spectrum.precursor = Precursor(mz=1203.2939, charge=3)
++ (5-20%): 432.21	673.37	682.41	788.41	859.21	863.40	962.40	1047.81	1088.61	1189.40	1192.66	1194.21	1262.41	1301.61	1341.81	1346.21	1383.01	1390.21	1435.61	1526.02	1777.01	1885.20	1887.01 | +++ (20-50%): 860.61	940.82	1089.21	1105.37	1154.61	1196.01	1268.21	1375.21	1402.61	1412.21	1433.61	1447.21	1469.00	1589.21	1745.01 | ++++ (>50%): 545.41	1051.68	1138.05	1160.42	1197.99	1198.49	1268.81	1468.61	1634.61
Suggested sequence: NLDDTSAIEDFIVPLKLPQAAEALLAADKIHYL
Certainty: 0.90
PTMs: none
Chemical formula: C165H263N39O51
Protein: DsrE family protein (dsmv_0888, S7U957)
Location: 116-148
Marked peaks:
432.21	y3
545.41	y4
673.37	y5
788.41	y6
859.21	y7
1088.61	y20++
1089.21	y30+++
1105.37	b31+++
1138.05	y21++
1194.21	y22++
1268.21	y23++
1375.21	b26++
1390.21	y25++
1433.61	b13
1468.61	b28++
1589.21	b30++

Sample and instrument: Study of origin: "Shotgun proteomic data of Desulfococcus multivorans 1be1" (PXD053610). organism=Desulfococcus multivorans DSM 2059. Recorded for this sample: strain: 1be1 (DSM 2059); material: cells; extract: whole-cell lysate, tryptic digest (soluble proteins, shotgun). Enzyme used for proteolysis: trypsin. The measurements were made on Bruker Daltonics amaZon series. Fragment masses are of low resolution, good to about 0.5 m/z.